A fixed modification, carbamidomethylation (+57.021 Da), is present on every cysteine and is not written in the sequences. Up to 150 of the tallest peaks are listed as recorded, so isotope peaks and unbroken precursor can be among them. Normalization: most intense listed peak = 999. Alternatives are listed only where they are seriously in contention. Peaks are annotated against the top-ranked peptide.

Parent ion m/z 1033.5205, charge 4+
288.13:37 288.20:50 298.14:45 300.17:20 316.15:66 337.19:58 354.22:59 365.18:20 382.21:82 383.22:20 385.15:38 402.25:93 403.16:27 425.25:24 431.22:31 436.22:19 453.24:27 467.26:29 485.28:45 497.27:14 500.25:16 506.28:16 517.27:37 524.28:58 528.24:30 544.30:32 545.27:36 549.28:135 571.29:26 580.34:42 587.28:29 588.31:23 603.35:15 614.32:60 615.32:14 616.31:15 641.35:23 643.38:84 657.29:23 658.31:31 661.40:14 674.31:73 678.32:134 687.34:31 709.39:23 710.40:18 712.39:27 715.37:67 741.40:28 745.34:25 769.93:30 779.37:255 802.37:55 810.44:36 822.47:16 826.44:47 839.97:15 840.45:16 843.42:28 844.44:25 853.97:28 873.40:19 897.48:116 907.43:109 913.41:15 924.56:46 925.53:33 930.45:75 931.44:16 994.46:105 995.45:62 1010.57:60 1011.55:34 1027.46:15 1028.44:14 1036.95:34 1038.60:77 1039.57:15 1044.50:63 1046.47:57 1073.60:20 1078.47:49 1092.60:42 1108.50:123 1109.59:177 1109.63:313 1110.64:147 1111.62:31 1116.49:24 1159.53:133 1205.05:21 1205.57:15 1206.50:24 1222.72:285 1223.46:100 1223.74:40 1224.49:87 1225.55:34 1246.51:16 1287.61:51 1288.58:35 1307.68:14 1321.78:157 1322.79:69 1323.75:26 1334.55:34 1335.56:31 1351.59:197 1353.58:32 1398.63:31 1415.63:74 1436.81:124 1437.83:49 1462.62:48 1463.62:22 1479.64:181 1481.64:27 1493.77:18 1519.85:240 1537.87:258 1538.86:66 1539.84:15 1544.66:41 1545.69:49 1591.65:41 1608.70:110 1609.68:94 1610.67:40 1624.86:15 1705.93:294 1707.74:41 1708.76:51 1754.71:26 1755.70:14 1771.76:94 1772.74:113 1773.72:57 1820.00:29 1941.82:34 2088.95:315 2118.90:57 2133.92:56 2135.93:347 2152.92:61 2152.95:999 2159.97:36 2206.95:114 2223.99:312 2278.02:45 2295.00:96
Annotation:
288.20 y2 +LR
402.25 y3 +N
549.28 y4 +M[Oxidation]
678.32 y5 +E
779.37 y6 +T
907.43 y7 +Q
994.46 y8 +S
1108.50 y9 +N
1351.59 y11 +QD
1479.64 y12 +Q
1608.70 y13 +E
1771.76 y14 +Y
1028.44 y17(2+) +NGL
2152.95 y18 +P
2223.99 y19 +A
2295.00 y20 +A
643.38 b7
924.56 b10 +PIA
1038.60 b11 +N
1109.63 b12 +A
1222.72 b13 +I
1321.78 b14 +V
661.40 b14(2+)
1436.81 b15 +D
1537.87 b16 +T
485.28 y4-CH4SO
614.32 y5-CH4SO
715.37 y6-CH4SO
1044.50 y9-CH4SO
1159.53 y10-CH4SO
1206.50 y10-NH3
1334.55 y11-NH3
1462.62 y12-NH3
1591.65 y13-NH3
1754.71 y14-NH3
2088.95 y18-CH4SO
2135.93 y18-NH3
2206.95 y19-NH3
2278.02 y20-NH3
1288.58 y22-H2O(2+)
383.22 b4-H2O
497.27 b6-H2O
1092.60 b12-NH3
603.35 b13-NH3(2+)
1519.85 b16-H2O
1705.93 b17-H2O
853.97 b17-NH3(2+)
1820.00 b18-NH3
288.13 internal TW
298.14 internal VDT-H2O
316.15 internal VDT
382.21 internal PNGL
385.15 internal DTW-H2O
403.16 internal DTW
467.26 internal PIANA
545.27 internal PNGLY
580.34 internal PIANAI
1110.64 b12+i
1322.79 b14+i
1335.56 y11-NH3+i
1463.62 y12-NH3+i
1755.70 y14-NH3+i
Candidate sequences: {"VLSTGGKPIANAIVDTWLAAPNGLYEQQDNSQTEM[Oxidation]NLR": "99%"}
Formula: C178H284N50O61S
Calculated monoisotopic mass: 4130.0379 Da
Share of listed intensity explained: 67%
Bond coverage: 24 of 37
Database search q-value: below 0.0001
Source protein: Uncharacterized protein (SMACR_00141, A0A8S8ZJ23)
Residues: 177-214
Organism: Sordaria macrospora
Order not shown by the fragments: V1-K7, P8-A10, W17-L18, N22-L24, Q28-D29, L37-R38

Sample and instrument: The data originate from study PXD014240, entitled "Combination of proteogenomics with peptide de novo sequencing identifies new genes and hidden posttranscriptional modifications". Species sampled: Sordaria macrospora. Sample conditions: strain: R19027 (wild type); genotype: wild type; genome: PRJNA391581; material: mycelium; time: 7 days; medium: BMM liquid medium; method: trypsin digestion, pH 8. Proteolysis: trypsin.